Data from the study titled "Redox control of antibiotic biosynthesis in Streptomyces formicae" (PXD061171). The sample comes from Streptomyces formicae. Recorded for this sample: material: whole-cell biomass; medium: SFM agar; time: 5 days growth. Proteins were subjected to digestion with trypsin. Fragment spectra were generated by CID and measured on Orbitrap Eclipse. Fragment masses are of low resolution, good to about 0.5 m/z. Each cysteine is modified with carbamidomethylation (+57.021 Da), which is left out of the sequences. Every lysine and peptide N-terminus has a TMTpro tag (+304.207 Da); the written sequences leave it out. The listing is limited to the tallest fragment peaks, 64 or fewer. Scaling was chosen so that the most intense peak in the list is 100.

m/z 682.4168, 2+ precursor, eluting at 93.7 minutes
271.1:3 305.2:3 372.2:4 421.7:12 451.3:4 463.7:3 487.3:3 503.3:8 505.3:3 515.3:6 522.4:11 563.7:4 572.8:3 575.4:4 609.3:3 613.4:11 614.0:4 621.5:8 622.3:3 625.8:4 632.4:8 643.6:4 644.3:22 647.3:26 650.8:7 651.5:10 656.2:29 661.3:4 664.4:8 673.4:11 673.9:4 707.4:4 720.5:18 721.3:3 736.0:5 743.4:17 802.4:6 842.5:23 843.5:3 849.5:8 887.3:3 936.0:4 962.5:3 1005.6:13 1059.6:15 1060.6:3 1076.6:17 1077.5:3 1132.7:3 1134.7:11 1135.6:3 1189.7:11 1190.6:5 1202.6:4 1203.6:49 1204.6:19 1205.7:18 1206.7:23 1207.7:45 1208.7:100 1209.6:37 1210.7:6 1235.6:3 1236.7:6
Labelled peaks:
271.1,y2-NH3
487.3,a2
505.3,y4-NH3
515.3,b2
522.4,y4
621.5,y5
622.3,y5 13C
644.3,b3
673.4,parent-H2O 2+
720.5,y6
721.3,y6 13C
743.4,b4
842.5,b5
843.5,b5 13C
849.5,y7
962.5,y8
1005.6,b6
1076.6,b7
1077.5,b7 13C
1189.7,b8
1190.6,b8 13C
Sequences that fit:
1. PLEVVYALR [0.99]
Precursor mass error: -0.4 ppm | Share of listed intensity explained: 27% | Bond coverage: 8 of 8 | Order not fixed by the main ion series: none